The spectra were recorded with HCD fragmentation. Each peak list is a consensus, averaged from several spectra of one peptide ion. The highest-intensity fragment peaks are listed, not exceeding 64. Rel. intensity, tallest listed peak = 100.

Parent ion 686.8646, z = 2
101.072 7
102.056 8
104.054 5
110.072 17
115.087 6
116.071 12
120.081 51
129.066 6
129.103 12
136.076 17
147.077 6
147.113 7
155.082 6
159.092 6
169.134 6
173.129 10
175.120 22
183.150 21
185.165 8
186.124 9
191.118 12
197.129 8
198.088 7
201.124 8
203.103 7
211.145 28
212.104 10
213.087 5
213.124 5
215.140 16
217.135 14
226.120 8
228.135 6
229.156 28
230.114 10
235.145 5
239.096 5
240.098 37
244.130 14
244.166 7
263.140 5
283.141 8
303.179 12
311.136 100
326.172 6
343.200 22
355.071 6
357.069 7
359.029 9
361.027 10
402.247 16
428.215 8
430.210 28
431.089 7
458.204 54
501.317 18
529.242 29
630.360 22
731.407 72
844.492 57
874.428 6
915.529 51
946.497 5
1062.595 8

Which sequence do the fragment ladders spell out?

Charge 2+ and m/z 686.8646 put the neutral mass of the precursor at 1371.715 Da.

y ions read from the C-terminal end; the starting point is water plus a proton (19.018):
y1 175.120: +156.102 = R
y2 303.179: +128.059 = Q
y3 402.247: +99.068 = V
y4 501.317: +99.070 = V
y5 630.360: +129.043 = E
y6 731.407: +101.047 = T
y7 844.492: +113.085 = L/I
y8 915.529: +71.037 = A
y9 1062.595: +147.066 = F
From: last y ion; to: whole peptide (MH+); difference: 310.13 = tentatively F + Y, order unknown

Stepping through the b ions from the N-terminus, beginning from a proton (1.007):
b? 240.098: +239.091 = a gap of unknown composition
b? 311.136: +71.038 = A
b? 458.204: +147.068 = F
b? 529.242: +71.038 = A

These steps get as far as (239.091 Da)AFALTEVVQR, leaving the gaps open. L is written for L/I.

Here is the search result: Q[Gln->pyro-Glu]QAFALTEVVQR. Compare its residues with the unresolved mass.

Q[Gln->pyro-Glu]Q weighs 239.091, for the gap of 239.091.
Peptide mass: 1371.715 Da (calculated).

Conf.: 99%
Assignments:
- 101.07: immonium Q
- 102.06: immonium E
- 120.08: immonium F
- 175.12: y1
- 197.13: internal-LT-H2O
- 212.10: a2
- 215.14: internal-LT
- 228.14: internal-VQ
- 240.10: b2
- 283.14: a3
- 303.18: y2
- 311.14: b3
- 402.25: y3
- 430.21: a4
- 458.20: b4
- 501.32: y4
- 529.24: b5
- 630.36: y5
- 731.41: y6
- 844.49: y7
- 915.53: y8
- 1062.60: y9